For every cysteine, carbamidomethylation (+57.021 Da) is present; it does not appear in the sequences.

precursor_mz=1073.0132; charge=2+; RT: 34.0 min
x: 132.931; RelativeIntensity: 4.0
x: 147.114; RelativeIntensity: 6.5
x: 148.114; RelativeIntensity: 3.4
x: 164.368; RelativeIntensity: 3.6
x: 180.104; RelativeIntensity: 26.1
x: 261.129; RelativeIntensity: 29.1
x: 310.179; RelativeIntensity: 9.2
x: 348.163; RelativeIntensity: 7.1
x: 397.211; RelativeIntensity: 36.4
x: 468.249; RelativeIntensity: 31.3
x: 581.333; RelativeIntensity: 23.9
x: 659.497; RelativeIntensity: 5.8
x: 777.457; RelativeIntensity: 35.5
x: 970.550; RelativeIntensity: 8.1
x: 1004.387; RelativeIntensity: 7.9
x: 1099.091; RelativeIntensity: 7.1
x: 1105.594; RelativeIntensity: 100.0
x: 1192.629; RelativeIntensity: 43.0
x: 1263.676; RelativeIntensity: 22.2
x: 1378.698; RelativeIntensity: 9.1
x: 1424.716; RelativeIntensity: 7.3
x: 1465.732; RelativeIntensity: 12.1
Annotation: y1 147.114; y2 310.179; y3 397.211; y4 468.249; y5 581.333; y7 777.457; y11 1105.594; y12 1192.629; y13 1263.676; y14 1378.698; y15 1465.732; b2 261.129; b3 348.163
Candidates, best first:
* LM[Oxidation]SSSGTSDASPSGSPVLASYK - 99%
PTMs: oxidation on M2
Explained intensity: 83%
Backbone bonds with an ion: 13 of 21
Source protein: Coiled-coil domain-containing protein 92 (CCDC92, Q53HC0)
Observed mass: 2144.012 Da
Order taken from the database: L1-M2, S4-T7, P12-S15, P16-V17

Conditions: Biological source: Homo sapiens. Digestion of the proteins employed trypsin. Peptides were fragmented with HCD.